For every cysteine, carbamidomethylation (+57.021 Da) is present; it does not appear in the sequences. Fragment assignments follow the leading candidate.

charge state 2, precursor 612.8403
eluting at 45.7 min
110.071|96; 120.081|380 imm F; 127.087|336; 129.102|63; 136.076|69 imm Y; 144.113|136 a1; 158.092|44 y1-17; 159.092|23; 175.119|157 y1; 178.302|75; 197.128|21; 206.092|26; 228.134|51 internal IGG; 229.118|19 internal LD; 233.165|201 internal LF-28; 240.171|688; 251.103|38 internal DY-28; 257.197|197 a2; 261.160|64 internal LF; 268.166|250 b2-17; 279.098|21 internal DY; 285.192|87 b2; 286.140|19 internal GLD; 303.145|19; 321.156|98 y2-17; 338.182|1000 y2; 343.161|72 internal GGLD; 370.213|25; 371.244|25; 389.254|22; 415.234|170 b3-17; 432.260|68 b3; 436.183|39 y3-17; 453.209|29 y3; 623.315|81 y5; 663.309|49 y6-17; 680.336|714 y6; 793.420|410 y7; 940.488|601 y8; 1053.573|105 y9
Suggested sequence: K(+43.01)LFIGGLDYR
Confidence: likely
Other candidates: (+43.01)-KLFIGGLDYR (unlikely)
The doubt is over which residue is modified.
Species: Scylla paramamosain
Neutral mass: 1223.666 Da

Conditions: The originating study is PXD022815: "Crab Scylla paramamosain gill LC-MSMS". The sample derives from Scylla paramamosain. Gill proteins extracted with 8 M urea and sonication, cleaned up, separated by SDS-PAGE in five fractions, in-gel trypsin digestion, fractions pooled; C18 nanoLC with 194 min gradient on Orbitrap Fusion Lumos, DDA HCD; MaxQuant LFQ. Digest: trypsin. Note that the data were acquired on Orbitrap Fusion Lumos with HCD fragmentation.